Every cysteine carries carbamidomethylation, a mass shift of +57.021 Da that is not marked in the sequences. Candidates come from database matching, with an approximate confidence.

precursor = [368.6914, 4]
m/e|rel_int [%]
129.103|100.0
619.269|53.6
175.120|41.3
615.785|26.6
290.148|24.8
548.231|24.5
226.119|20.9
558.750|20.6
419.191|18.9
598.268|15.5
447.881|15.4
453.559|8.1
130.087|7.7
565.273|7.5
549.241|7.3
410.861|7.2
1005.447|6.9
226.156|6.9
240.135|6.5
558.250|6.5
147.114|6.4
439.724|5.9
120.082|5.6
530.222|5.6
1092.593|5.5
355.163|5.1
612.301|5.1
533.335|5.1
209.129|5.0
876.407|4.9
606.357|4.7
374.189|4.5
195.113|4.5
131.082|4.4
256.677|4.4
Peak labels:
619.269 y(5)
175.120 y(1)
615.785 y(10)^2+
290.148 y(2)
548.231 y(4)
226.119 int. PQ
558.750 y(9)-NH3^2+
419.191 y(3)
453.559 y(11)^3+
410.861 y(10)^3+
1005.447 y(8)
226.156 int. KP
558.250 y(9)-H2O^2+
530.222 y(4)-H2O
355.163 int. PQE
612.301 int. PQEEK
876.407 y(7)
374.189 y(6)^2+
Top hit: LKPQEEKAEEDR (99%)
Precursor mass error: +3.4 ppm
Bonds covered: 10 of 11
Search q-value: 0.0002
Observed mass: 1470.736 Da

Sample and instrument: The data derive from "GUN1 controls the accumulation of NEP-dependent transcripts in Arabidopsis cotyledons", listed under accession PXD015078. organism=Arabidopsis thaliana. The sample: strain: Col-0; genotype: wild type; material: seedlings (cotyledons); treatment: lincomycin; time: 6 days after sowing; extract: soluble protein fraction. The proteins were cleaved with trypsin. The measurements were made on Q Exactive.